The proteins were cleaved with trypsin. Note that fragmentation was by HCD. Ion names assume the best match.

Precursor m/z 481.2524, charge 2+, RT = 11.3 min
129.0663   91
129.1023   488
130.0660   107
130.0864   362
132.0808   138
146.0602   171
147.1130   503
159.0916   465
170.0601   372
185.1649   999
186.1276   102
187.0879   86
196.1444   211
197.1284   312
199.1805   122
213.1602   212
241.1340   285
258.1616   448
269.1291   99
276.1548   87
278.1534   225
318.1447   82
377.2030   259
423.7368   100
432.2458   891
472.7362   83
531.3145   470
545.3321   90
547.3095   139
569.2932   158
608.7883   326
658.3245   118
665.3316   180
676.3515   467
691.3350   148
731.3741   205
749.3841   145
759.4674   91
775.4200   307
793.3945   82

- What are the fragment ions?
  y(1) (147.1130); y(2) (276.1548); y(3) (377.2030); y(5) (547.3095); y(6) (676.3515); y(7) (775.4200); y(1)-18 (129.1023); y(1)-17 (130.0864); a(2) (258.1616); precursor-17^2 (472.7362); immonium W (159.0916)

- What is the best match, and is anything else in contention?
  WVEAVTEK
Estimated probability: 99%

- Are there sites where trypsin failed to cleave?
  Missed cleavages: none.

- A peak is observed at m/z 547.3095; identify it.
  That's y(5) at m/z 547.3095, in other words the last 5 residues (AVTEK), charge 1+.

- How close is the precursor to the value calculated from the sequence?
  Theoretical m/z 481.2531; mass error -1.5 ppm.

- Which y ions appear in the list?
  y1, y2, y3, y5, y6 and y7.